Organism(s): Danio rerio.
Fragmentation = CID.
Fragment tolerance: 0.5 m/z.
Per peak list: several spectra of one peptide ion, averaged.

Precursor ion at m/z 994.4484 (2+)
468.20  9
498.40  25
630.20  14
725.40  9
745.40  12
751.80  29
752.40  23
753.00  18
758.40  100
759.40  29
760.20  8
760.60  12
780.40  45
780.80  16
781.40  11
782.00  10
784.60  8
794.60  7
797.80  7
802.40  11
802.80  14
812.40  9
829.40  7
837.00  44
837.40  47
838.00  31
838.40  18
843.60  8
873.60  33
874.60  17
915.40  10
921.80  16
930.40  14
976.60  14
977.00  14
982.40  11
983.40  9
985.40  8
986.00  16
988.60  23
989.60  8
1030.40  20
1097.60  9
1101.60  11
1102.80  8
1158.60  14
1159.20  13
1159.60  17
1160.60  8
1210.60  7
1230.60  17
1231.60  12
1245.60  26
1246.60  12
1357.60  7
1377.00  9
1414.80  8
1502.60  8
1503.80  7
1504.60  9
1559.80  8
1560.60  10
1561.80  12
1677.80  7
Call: EWLGPC(cam)SGLDDPYFGFK
Assignment confidence: 0.99
Competing matches: -
Modifications: carbamidomethylation on C6; Calculated monoisotopic mass: 1986.8822 Da; Matched intensity: 49%; Order not fixed by the main ion series: E1-W2, P5-C6, P12-Y13, F14-K17
Peak assignments: 498.40 y4; 758.40 y6; 873.60 y7; 988.60 y8; 1101.60 y9; 1158.60 y10; 1245.60 y11; 1502.60 y13; 1559.80 y14; 780.40 y14^2+; 837.00 y15^2+; 1230.60 b11; 468.20 b4-H2O; 725.40 b6-H2O; 812.40 b7-H2O; 982.40 b9-H2O; 1097.60 b10-H2O; 1677.80 b15-NH3; 802.40 a7; 985.40 p-H2O^2+; 759.40 y6 isotope; 874.60 y7 isotope; 989.60 y8 isotope; 1231.60 b11 isotope; 1246.60 y11 isotope